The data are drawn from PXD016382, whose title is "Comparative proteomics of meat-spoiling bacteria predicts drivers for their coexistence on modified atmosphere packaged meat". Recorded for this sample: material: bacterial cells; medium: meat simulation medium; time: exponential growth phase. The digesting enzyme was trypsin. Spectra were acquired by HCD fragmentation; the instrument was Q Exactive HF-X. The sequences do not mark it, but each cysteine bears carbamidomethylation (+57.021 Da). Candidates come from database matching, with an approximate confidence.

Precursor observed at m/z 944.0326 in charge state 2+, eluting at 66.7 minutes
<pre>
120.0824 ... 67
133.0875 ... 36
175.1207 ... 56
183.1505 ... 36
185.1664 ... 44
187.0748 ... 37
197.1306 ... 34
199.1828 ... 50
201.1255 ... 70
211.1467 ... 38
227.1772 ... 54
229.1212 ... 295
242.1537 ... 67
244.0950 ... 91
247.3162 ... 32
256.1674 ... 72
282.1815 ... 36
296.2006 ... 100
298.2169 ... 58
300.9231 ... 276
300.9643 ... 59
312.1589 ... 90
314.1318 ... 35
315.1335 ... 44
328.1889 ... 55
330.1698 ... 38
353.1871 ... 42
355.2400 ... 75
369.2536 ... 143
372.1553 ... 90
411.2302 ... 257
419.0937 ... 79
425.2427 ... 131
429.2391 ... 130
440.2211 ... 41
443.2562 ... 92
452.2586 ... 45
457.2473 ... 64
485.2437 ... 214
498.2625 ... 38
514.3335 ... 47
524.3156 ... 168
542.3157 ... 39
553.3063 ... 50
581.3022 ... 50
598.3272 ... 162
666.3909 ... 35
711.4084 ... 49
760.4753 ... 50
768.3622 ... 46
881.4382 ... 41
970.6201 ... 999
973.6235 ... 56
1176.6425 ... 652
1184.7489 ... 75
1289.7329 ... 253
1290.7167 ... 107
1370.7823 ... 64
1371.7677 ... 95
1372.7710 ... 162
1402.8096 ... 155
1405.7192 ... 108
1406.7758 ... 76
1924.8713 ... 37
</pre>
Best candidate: DQAGLIIPVVISVYEDR 0.99
Modifications: none
Elemental formula: C85H139N21O27
Calculated monoisotopic mass: 1886.0149 Da
Matched intensity: 32%
Termini: one end was not made by the enzyme
Peak assignments: y1 at 175.1207, internal AGL at 242.1537, b2 at 244.0950, internal PVV at 296.2006, b3 at 315.1335, internal AGLI at 355.2400, b4 at 372.1553, a5 at 457.2473, b5 at 485.2437, b6-NH3 at 581.3022, b6 at 598.3272, b7 at 711.4084, y6 at 768.3622, y7 at 881.4382, y10 at 1176.6425, y11 at 1289.7329, y12 at 1402.8096